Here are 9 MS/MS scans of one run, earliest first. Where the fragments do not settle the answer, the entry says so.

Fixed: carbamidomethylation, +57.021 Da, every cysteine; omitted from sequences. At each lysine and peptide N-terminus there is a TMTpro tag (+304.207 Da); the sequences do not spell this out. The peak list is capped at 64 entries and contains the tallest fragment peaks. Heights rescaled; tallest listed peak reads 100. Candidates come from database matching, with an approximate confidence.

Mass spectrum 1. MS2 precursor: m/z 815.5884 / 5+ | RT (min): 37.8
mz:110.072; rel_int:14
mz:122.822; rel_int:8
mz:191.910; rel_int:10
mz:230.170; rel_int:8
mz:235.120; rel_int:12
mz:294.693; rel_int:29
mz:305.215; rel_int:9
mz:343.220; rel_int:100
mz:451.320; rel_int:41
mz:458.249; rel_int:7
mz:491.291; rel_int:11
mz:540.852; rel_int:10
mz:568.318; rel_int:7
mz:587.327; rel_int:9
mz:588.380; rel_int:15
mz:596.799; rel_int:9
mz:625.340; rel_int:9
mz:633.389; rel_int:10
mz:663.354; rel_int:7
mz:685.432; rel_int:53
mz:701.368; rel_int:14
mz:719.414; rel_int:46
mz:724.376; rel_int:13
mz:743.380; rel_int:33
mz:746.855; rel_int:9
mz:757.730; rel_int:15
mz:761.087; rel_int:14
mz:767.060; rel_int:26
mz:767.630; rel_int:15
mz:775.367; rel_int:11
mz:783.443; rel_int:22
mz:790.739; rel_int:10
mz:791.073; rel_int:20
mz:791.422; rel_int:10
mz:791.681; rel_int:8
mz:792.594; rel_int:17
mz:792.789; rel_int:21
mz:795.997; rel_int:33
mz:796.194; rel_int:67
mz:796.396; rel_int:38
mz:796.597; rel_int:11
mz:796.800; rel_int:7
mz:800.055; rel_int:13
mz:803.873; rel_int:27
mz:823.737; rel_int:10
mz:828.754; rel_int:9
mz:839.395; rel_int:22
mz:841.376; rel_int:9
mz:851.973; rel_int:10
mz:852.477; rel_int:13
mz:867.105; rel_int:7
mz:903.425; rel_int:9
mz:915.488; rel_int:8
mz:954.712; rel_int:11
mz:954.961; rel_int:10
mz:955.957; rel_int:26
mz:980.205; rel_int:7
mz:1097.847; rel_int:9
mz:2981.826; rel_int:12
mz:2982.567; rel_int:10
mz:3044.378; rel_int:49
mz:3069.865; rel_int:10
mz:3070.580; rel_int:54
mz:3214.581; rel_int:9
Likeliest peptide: LKTENAGDQHGGGGGGGS[Phospho]GAAGGGGGENYDDPHK
Conf.: firm
Molecular formula: C147[13C]21H261N46[15N]6O63P
Cleavages seen: 19 of 33
Fragment assignments: imm(H) 110.072, internal-PH 235.120, y2++ 294.693, cleaved tag 305.215, y3++ 343.220, y1 451.320, y5++ 458.249, b4++ 540.852, b10+++ 568.318, b11+++ 587.327, y2 588.380, y7++ 596.799, b13+++ 625.340, b6++ 633.389, b15+++ 663.354, y3 685.432, b17+++ 701.368, b8++ 719.414, y11++ 746.855, y12++ 775.367, b9++ 783.443, parent-H3PO4^5 795.997, parent-H3PO4^5 iso1 796.194, parent-H3PO4^5 iso2 796.396, parent-H3PO4^5 iso3 796.597, y13++ 803.873, y14++ 839.395, b10++ 851.973, b10++ iso1 852.477, y16++ 903.425, y5 915.488

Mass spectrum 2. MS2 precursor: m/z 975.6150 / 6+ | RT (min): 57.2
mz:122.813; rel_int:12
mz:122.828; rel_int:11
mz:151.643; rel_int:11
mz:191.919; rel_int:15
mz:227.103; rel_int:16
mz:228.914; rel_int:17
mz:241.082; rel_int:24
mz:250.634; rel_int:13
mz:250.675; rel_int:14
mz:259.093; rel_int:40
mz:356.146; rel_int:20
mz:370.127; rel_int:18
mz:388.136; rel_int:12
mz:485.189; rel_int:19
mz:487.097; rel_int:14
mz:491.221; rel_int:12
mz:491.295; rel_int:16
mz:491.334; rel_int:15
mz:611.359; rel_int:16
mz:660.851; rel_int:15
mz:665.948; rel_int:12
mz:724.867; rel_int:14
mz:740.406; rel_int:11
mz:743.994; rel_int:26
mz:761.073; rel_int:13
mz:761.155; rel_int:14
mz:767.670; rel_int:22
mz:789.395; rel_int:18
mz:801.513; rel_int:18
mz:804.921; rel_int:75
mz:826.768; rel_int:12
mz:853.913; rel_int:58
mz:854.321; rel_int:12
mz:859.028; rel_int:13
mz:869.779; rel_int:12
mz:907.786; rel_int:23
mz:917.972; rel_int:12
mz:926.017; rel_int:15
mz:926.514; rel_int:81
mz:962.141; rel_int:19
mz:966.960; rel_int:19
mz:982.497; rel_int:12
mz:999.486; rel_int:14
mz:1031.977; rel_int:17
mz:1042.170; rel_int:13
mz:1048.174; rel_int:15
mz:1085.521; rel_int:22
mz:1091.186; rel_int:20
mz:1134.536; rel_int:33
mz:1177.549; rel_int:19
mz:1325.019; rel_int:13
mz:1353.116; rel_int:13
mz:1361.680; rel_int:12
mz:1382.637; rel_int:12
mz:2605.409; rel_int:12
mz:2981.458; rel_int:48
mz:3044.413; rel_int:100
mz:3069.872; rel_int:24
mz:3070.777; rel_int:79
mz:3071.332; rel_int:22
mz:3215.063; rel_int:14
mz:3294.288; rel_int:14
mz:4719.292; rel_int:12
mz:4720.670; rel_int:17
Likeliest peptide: S[Phospho]AAGSEKEEEPEEEEEEEEEYDEEEEEEDDDRPPKKPR
Conf.: tentative
Other contenders: SAAGS[Phospho]EKEEEPEEEEEEEEEYDEEEEEEDDDRPPKKPR (tentative)
Same sequence; the site is what is uncertain.
Fragment assignments, assuming the first: internal-EEP 356.146, internal-EEE-H2O 370.127, internal-EEE 388.136, internal-EEEP 485.189, y10+++ 611.359, y6++ 665.948, b8++ 724.867, y13+++ 740.406, y7++ 743.994, b9++ 789.395, y8++ 801.513, b10-H3PO4++ 804.921, b10++ 853.913, y9++ 859.028, y17+++ 907.786, b12-H3PO4++ 917.972, y18+++ 962.141, b12++ 966.960, b13-H3PO4++ 982.497, y20+++ 1048.174, y21+++ 1091.186

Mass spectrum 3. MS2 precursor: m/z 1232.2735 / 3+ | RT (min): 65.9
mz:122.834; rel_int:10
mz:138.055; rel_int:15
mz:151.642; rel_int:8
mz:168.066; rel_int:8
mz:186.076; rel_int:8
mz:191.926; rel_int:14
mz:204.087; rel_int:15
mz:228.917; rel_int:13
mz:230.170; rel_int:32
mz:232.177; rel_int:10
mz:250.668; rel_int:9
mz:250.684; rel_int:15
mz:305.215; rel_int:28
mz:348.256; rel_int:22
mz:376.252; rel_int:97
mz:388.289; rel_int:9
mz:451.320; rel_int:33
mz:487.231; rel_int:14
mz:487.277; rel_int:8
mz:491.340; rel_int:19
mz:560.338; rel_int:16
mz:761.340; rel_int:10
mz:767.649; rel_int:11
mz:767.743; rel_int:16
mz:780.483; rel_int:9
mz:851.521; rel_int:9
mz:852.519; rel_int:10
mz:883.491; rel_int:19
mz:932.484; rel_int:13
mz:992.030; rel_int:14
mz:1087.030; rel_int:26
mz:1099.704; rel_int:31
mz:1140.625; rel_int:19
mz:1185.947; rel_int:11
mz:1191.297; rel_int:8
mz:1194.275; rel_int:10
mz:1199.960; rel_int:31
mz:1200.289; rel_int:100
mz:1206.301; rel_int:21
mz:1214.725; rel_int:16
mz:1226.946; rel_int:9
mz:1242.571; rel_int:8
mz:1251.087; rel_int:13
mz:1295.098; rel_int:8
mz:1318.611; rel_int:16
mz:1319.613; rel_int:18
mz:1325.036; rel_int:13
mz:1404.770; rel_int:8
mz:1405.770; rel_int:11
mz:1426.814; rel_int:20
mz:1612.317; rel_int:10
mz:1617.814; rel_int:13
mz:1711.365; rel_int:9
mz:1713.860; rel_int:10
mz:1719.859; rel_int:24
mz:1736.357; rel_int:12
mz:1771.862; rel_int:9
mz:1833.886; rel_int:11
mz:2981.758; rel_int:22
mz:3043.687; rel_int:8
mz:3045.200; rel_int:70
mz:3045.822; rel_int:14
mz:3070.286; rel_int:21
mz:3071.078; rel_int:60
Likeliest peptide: AEGAGT[Phospho]EEEGTPKESEPQAAADATEVK
Conf.: tentative
Other contenders: AEGAGTEEEGT[Phospho]PKESEPQAAADATEVK (speculative)
Same sequence; the site is what is uncertain.
Fragment assignments, assuming the first: cleaved tag 305.215, a1 348.256, b1 376.252, y1 451.320, b2-H2O 487.277, y4 780.483, y5 851.521, b11-H3PO4 1318.611, b11-H3PO4 iso1 1319.613, y11 1404.770, y11 iso1 1405.770

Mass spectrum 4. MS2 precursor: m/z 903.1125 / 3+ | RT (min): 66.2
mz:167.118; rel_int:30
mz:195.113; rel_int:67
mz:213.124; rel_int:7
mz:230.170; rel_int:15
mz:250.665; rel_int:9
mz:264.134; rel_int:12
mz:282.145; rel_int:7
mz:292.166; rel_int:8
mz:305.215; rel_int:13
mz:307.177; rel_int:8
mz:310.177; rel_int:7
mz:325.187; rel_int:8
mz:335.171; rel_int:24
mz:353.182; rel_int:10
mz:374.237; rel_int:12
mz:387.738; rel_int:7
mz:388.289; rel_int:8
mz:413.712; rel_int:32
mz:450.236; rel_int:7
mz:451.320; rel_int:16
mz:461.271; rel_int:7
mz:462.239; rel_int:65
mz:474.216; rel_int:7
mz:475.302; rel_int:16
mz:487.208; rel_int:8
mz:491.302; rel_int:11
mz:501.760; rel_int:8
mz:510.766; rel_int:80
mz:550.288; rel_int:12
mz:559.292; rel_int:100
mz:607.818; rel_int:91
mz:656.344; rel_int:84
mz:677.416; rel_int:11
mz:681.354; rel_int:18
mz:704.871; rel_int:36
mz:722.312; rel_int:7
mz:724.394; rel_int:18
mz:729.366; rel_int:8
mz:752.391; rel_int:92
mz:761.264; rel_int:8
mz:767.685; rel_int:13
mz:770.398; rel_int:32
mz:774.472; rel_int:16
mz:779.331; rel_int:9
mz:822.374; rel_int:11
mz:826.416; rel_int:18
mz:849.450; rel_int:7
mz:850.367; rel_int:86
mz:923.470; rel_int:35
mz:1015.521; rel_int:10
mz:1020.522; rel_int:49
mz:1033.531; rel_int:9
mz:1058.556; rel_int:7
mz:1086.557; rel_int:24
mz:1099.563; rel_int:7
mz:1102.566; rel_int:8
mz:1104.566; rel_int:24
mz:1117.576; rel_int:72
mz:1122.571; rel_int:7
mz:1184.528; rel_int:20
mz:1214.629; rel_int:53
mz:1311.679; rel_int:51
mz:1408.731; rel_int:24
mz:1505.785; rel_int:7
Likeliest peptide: S[Phospho]SYGAPPSAPPPPPPPPPQGGSQR
Conf.: good
Molecular formula: C112[13C]7H181N30[15N]2O38P
Cleavages seen: 12 of 23
Fragment assignments: internal-PP-CO 167.118, internal-PP 195.113, internal-PPS-H2O 264.134, internal-PPS 282.145, internal-PPP 292.166, cleaved tag 305.215, internal-APPS 353.182, y8++ 413.712, internal-PPSAP 450.236, b2-H3PO4 461.271, y9++ 462.239, y10-H2O++ 501.760, y10++ 510.766, y11-H2O++ 550.288, y11++ 559.292, y12++ 607.818, y13++ 656.344, b4-H3PO4 681.354, y14++ 704.871, b3 722.312, y7 729.366, b5-H3PO4 752.391, b4 779.331, a5 822.374, y8 826.416, b6-H3PO4 849.450, b5 850.367, y9 923.470, y10 1020.522, b8-H3PO4 1033.531, y11-H2O 1099.563, b9-H3PO4 1104.566, y11 1117.576, b9-H2O 1184.528, y12 1214.629, y13 1311.679, y14 1408.731, y15 1505.785

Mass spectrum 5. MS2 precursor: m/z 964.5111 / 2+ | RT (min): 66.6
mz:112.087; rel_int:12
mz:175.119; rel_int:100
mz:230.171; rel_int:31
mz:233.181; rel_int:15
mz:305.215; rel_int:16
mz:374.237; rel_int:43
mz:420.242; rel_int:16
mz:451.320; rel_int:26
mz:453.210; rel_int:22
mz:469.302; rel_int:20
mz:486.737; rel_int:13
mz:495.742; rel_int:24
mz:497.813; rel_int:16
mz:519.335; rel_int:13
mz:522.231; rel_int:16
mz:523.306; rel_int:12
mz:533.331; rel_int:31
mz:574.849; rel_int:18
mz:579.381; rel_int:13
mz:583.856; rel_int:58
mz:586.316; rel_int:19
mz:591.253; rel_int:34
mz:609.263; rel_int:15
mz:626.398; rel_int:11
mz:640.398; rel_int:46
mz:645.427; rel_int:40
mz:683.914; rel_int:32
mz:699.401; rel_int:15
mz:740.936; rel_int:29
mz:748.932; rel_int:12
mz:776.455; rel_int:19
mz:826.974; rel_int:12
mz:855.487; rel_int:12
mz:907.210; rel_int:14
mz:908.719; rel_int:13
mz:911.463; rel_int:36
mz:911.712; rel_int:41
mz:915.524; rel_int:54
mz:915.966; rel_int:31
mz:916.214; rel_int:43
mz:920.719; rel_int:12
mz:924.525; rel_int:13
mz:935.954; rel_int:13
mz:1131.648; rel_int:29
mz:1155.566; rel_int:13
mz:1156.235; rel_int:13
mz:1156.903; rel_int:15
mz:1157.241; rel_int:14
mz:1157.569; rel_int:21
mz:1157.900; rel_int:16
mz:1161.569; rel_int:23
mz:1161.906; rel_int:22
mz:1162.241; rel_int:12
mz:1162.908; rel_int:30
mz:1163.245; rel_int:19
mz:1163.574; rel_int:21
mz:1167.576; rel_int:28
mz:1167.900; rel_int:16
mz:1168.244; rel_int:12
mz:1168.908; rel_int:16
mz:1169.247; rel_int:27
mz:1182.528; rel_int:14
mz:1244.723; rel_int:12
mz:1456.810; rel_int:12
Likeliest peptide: S[Phospho]PDLPNAAQAQK
Conf.: good
Molecular formula: C68[13C]14H137N18[15N]4O28P
Cleavages seen: 5 of 11
Fragment assignments: cleaved tag 305.215, y1 451.320, y2 579.381, b3-H3PO4 586.316, b4-H3PO4 699.401, parent-H3PO4++ 915.524, y8 1131.648, y9 1244.723, y11 1456.810

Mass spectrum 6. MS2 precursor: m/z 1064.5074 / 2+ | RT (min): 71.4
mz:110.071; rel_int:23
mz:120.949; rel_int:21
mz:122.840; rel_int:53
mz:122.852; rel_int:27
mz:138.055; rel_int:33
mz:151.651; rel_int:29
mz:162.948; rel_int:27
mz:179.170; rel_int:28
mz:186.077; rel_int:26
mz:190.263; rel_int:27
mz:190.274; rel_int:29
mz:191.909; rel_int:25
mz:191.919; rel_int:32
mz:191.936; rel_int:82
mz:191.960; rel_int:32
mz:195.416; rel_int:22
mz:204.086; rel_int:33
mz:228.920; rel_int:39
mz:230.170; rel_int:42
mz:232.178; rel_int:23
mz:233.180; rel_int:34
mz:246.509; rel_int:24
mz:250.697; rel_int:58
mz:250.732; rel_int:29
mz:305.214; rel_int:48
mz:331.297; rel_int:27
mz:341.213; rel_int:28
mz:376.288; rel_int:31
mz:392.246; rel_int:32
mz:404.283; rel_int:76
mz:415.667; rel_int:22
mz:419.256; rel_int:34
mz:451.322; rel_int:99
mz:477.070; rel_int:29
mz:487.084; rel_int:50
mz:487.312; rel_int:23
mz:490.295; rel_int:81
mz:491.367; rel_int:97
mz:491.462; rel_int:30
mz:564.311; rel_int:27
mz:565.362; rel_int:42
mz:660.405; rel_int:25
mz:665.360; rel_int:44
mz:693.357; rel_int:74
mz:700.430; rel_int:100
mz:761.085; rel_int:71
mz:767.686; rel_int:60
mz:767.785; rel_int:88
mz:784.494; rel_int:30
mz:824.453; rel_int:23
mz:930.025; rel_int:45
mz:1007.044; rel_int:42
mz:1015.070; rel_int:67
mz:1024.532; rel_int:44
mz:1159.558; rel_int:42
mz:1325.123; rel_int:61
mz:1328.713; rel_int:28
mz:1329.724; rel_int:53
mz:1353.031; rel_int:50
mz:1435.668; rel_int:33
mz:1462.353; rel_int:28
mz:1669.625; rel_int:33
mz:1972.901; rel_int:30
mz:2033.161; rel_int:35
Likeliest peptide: VCEPCY[Phospho]EQLNK
Conf.: firm
Molecular formula: C76[13C]14H145N18[15N]4O30PS2
Cleavages seen: 5 of 10
Fragment assignments: cleaved tag 305.214, a1 376.288, b1 404.283, y1 451.322, b2 564.311, y2 565.362, a3 665.360, b3 693.357, y8 1435.668

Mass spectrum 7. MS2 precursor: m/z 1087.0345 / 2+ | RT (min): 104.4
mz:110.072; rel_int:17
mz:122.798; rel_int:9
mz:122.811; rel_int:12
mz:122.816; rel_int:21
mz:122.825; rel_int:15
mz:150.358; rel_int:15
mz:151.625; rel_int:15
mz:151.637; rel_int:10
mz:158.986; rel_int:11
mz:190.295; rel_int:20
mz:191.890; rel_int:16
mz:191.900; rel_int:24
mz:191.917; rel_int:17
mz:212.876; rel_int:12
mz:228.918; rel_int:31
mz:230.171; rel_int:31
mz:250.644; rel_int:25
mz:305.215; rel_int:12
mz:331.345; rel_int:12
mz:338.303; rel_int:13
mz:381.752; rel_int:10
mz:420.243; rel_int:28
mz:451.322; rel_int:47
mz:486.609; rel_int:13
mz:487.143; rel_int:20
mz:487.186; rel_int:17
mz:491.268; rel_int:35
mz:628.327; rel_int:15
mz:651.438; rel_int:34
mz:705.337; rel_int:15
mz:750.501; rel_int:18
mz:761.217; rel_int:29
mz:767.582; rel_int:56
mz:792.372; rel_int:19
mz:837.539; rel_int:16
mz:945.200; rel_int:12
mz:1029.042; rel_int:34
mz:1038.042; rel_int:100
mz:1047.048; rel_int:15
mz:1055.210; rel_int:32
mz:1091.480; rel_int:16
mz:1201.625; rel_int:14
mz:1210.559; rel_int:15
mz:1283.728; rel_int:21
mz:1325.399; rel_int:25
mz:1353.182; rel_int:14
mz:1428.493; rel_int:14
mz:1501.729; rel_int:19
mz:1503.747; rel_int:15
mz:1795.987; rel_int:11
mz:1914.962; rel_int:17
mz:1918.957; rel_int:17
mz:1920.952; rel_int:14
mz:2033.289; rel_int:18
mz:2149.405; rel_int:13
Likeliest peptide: DSESS[Phospho]PSDFSVSLK
Conf.: fair
Other contenders: DSES[Phospho]SPSDFSVSLK (speculative)
Same sequence; the site is what is uncertain.
Fragment assignments, assuming the first: cleaved tag 305.215, b1 420.243, y1 451.322, y3 651.438, b4-H2O 705.337, y4 750.501, b5-H3PO4 792.372, y5 837.539, parent-H3PO4++ 1038.042, b8-H3PO4 1091.480, y9 1283.728

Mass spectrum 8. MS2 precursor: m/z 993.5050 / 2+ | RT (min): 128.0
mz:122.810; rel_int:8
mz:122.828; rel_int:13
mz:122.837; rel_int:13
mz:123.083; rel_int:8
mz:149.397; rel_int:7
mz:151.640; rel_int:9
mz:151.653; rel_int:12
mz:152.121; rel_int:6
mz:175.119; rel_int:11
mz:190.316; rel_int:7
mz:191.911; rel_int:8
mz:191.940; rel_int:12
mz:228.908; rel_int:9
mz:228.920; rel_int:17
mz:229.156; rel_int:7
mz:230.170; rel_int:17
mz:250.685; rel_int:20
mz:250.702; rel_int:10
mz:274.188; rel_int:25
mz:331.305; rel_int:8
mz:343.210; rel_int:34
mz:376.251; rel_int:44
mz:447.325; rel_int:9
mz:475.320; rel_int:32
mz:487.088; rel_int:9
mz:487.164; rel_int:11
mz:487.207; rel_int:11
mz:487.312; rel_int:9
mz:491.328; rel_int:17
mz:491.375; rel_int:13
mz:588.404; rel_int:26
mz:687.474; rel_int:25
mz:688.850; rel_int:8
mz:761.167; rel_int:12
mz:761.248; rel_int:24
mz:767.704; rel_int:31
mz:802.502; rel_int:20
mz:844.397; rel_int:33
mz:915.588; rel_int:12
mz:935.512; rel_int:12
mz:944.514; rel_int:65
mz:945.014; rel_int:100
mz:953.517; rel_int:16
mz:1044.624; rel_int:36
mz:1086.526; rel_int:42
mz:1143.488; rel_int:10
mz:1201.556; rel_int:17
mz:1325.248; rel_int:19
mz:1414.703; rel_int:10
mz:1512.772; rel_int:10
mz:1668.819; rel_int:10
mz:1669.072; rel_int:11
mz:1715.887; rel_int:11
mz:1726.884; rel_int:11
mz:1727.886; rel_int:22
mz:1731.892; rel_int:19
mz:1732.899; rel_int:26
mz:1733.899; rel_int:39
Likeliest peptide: AVLVDLEPGTMDS[Phospho]VR
Conf.: firm
Molecular formula: C76[13C]7H142N19[15N]2O30PS
Cleavages seen: 9 of 14
Fragment assignments: y1 175.119, y2 274.188, y3-H3PO4 343.210, b1 376.251, a2 447.325, b2 475.320, b3 588.404, b4 687.474, b5 802.502, y8-H3PO4 844.397, b6 915.588, parent-H3PO4++ 944.514, parent-H3PO4++ iso1 945.014, b7 1044.624, y10-H3PO4 1086.526, y11-H3PO4 1201.556, y14-H3PO4 1512.772

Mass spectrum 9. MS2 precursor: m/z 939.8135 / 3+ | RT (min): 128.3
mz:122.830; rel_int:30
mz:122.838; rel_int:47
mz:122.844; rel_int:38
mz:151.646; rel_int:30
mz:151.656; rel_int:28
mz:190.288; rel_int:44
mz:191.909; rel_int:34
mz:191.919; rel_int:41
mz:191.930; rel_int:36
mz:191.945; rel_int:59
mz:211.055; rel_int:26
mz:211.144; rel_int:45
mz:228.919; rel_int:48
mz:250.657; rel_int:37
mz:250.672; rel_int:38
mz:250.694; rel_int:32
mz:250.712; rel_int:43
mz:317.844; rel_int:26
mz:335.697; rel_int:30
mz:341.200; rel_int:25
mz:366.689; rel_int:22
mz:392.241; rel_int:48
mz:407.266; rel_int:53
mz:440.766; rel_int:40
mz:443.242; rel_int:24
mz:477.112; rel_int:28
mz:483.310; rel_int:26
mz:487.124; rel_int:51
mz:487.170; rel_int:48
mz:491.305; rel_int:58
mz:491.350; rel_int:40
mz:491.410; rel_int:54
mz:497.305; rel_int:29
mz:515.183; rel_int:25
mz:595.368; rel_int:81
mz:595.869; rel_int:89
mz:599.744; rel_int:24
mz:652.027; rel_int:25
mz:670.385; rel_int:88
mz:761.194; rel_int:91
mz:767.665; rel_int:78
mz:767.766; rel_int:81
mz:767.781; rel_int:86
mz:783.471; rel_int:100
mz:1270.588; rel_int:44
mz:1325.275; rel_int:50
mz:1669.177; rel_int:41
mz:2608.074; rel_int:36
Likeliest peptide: VEHLPLLTIEPPSDS[Phospho]SVELSDR
Conf.: speculative
Other contenders: VEHLPLLTIEPPSDSS[Phospho]VELSDR (speculative); VEHLPLLTIEPPSDSSVELS[Phospho]DR (speculative); VEHLPLLT[Phospho]IEPPSDSSVELSDR (speculative)
Same sequence; the site is what is uncertain.
Fragment assignments, assuming the first: b3++ 335.697, b4++ 392.241, b5++ 440.766, b6++ 497.305, b8-H2O++ 595.368, b8-H2O++ iso1 595.869, b3 670.385, b4 783.471, y12-H3PO4 1270.588

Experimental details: Taxonomy: Mus musculus. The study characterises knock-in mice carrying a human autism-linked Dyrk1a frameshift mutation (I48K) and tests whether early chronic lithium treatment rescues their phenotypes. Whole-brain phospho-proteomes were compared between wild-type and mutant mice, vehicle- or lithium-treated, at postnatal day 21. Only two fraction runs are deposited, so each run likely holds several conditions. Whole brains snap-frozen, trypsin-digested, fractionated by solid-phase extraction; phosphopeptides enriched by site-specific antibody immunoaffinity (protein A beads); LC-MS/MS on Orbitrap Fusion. Experimental condition: material: whole brain; time: postnatal day 21; extract: phosphopeptide immunoaffinity enrichment. The sample was digested using trypsin. Data were collected with HCD fragmentation on Orbitrap Fusion.